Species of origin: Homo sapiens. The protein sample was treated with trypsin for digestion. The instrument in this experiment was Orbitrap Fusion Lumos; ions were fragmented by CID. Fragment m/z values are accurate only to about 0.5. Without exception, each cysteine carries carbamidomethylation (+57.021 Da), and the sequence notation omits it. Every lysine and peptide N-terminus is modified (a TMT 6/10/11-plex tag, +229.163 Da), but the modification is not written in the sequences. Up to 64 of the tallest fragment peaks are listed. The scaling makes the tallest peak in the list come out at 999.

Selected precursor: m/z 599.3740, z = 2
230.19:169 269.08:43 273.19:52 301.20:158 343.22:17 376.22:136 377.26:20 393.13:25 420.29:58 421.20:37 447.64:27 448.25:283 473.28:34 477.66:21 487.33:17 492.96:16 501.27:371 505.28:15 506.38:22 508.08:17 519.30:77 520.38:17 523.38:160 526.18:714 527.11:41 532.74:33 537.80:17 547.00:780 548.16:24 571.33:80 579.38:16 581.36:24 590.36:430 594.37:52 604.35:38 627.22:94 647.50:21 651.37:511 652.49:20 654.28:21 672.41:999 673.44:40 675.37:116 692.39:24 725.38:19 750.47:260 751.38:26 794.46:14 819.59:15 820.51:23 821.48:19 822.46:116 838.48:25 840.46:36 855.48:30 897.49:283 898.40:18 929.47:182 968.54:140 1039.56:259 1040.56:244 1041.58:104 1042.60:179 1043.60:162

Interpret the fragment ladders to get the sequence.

Precursor: m/z 599.3740; charge: 2+; neutral mass: 1196.733 Da.

Stepping through the y ions from the C-terminus, beginning from water plus a proton (19.018):
y1 376.22: +357.20 = K(+229.16)
y2 523.38: +147.16 = F
y3 594.37: +70.99 = A
y4 651.37: +57.00 = G
y5 750.47: +99.10 = V
y6 897.49: +147.02 = F
Beyond the last y ion, up to the whole peptide (MH+): 300.25 = A with the terminal +229.16

b ladder (N-terminus first), start = proton (1.007):
b1 301.20: +300.19 = A with the terminal +229.16
b2 448.25: +147.05 = F
b 604.35: +156.10 = tentatively R, or G + V, order unknown
b 675.37: +71.02 = A
b 822.46: +147.09 = F
From the end of the b ladder to the whole peptide (MH+, less water): 357.27 = K(+229.16)

Matched peptide: AFVGAFK. Calculated mass: 1196.732 Da.

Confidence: confident
Matched peaks: a1 273.19; b1 301.20; y1 376.22; y1 isotope 377.26; a2 420.29; b2 448.25; y2-NH3 506.38; a3 519.30; y2 523.38; precursor-H2O 2+ 590.36; y3 594.37; b4 604.35; y4 651.37; y4 isotope 652.49; b5 675.37; y5 750.47; y5 isotope 751.38; b6 822.46; y6 897.49; y6 isotope 898.40